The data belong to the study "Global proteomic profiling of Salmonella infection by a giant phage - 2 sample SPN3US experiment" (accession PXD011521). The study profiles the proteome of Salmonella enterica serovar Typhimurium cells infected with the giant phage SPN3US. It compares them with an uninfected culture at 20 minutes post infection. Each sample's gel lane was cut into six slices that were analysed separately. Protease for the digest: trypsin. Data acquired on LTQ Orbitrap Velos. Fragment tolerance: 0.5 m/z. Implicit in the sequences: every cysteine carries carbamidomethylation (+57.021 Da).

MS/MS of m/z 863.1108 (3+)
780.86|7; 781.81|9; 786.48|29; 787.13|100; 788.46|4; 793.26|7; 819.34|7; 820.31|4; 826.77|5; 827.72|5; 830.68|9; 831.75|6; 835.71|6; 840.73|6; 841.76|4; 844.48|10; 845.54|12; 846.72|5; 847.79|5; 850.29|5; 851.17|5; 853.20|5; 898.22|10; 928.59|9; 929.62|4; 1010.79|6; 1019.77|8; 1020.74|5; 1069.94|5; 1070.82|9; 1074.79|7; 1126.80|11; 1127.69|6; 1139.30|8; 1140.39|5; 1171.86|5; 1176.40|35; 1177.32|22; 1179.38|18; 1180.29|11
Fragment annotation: 928.59 (y8); 898.22 (y15(2+)); 1126.80 (y20(2+)); 1176.40 (y21(2+) +V); 830.68 (b15(2+)); 929.62 (y8 iso1)
Sequence: HVVITGGEPCIHDLMPLTDLLEK
Reliability: 90%
Formula: C114H187N29O35S2
Monoisotopic mass: 2586.3186 Da
Mass error: -3.1 ppm
Bonds covered: 4 of 22
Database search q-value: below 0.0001
Measured neutral mass: 2586.311 Da
Residues the ladder does not order: H1-V2, I4-E8, P9-M15, P16-K23